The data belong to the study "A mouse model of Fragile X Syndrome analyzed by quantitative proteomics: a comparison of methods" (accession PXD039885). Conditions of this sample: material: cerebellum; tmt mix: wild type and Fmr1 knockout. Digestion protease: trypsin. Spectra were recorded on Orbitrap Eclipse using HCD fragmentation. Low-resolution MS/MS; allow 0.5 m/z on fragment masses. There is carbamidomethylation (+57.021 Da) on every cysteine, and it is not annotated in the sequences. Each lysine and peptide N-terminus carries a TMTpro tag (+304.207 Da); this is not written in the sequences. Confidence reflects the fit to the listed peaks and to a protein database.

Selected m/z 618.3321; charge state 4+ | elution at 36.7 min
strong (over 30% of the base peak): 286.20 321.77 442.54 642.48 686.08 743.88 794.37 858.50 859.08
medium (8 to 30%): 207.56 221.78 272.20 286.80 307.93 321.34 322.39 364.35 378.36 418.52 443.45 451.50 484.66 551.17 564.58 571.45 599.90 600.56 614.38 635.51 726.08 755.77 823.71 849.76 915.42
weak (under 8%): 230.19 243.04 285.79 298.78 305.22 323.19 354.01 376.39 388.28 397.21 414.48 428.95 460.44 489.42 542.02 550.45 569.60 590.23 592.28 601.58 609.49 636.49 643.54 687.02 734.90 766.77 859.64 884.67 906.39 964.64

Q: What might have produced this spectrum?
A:
- HEAIETDTAAYEERVK (near certain, 99%)

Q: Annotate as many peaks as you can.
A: 321.77 [b3++], 794.37 [y11++], 286.20 [b2++], 442.54 [b1+], 642.48 [b3+], 743.88 [y10++], 858.50 [y12++], 686.08 [y9++], 635.51 [y8++], 849.76 [y12-H2O++], 378.36 [b4++], 915.42 [y13++], 571.45 [b2+], 221.78 [b1++], 564.58 [y6++], 451.50 [y1+], 443.45 [b1+ isotope], 599.90 [y7++], 551.17 [b7++], 884.67 [b5+], 964.64 [y5+], 643.54 [b3+ isotope], 354.01 [y3++], 414.48 [a1+], 550.45 [y2+]

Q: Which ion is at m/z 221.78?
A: m/z 221.78 is due to b1++, that is, the first residue (H), charge 2+.

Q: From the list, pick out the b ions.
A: b1, b2, b3, b4, b5 and b7.

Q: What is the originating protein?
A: Spectrin beta chain, erythrocytic (Sptb, P15508), residues 456 to 471.